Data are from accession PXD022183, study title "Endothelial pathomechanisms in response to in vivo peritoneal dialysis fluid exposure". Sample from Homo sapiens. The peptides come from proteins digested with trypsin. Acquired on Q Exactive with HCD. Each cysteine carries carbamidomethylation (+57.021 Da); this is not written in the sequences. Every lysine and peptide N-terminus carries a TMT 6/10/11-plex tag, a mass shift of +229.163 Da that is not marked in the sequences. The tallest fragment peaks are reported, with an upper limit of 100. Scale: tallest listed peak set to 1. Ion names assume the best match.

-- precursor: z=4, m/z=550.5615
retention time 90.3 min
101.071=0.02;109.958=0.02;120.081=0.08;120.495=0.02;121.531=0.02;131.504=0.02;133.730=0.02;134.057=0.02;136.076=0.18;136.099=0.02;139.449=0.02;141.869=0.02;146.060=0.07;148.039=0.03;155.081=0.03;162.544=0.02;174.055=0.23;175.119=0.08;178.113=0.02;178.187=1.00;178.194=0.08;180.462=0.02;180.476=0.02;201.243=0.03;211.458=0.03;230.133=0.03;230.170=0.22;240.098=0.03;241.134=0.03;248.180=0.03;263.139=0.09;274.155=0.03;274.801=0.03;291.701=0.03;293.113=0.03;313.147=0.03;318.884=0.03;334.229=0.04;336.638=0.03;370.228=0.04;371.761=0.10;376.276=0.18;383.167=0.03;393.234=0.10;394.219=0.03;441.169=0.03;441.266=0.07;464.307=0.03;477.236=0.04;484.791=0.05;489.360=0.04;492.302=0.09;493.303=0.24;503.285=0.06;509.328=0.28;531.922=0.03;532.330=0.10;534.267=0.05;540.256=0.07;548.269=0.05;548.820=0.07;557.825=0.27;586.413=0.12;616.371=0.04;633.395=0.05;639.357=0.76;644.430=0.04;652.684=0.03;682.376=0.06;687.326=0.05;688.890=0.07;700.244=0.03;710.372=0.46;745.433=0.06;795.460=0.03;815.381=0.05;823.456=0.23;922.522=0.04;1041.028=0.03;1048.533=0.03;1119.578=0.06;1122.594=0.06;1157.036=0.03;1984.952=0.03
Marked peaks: 376.276 is y1+ | 489.360 is y2+ | 586.413 is y3+ | 371.761 is y4++ | 493.303 is y6++ | 557.825 is y7++ | 639.357 is y8++ | 688.890 is y9++ | 745.433 is y10++ | 393.234 is b1+ | 492.302 is b2+ | 710.372 is b3+ | 823.456 is b4+ | 922.522 is b5+ | 484.791 is y6-NH3++ | 548.820 is y7-H2O++ | 464.307 is a2+ | 682.376 is a3+ | 795.460 is a4+ | 263.139 is int(VY) | 293.113 is int(YE) | 101.071 is Q immonium | 136.076 is Y immonium | 230.170 is intact tag
Call: YVW(diox)LVYEQDRPLK
ID confidence: 90%
Chemical formula: C98[13C]8H161N21[15N]2O27; Theoretical neutral mass: 2198.2141 Da; Error: +1.3 ppm; Explained intensity: 49%; Cleavages seen: 11 of 12; Species: Homo sapiens; Observed mass: 2198.217 Da; Order not shown by the fragments: Q8-D9